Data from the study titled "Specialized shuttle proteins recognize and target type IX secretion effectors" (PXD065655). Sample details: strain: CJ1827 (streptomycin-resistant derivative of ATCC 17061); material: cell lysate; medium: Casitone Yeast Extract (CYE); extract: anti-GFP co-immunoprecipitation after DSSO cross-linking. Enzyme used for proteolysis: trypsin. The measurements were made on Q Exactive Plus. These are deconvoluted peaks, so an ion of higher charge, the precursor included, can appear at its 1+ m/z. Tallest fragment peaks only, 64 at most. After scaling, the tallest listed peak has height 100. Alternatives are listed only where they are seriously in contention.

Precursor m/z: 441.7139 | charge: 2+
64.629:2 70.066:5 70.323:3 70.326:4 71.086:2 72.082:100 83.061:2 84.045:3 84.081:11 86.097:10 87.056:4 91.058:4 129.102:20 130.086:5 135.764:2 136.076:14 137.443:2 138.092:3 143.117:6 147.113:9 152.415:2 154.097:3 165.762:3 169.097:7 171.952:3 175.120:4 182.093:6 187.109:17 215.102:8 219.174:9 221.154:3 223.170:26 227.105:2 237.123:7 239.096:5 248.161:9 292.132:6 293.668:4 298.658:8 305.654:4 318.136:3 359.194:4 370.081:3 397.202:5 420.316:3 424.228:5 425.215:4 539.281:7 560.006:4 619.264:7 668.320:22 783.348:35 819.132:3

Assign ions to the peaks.
immonium V at 72.08, y6 at 783.35, y5 at 668.32, y1-H2O at 129.10, a2 at 187.11, immonium Y at 136.08, immonium K-NH3 at 84.08, y1 at 147.11, y2 at 248.16, b2 at 215.10, y4 at 539.28, y1-NH3 at 130.09, y3-NH3 at 359.19, immonium E-H2O at 84.05

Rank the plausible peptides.
VDEYQTK, firm

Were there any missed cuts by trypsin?
It has none.

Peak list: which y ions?
y1, y2, y4, y5 and y6.

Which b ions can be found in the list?
b2.

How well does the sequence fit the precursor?
The mass error is +0.2 ppm, as the calculated m/z is 441.7138.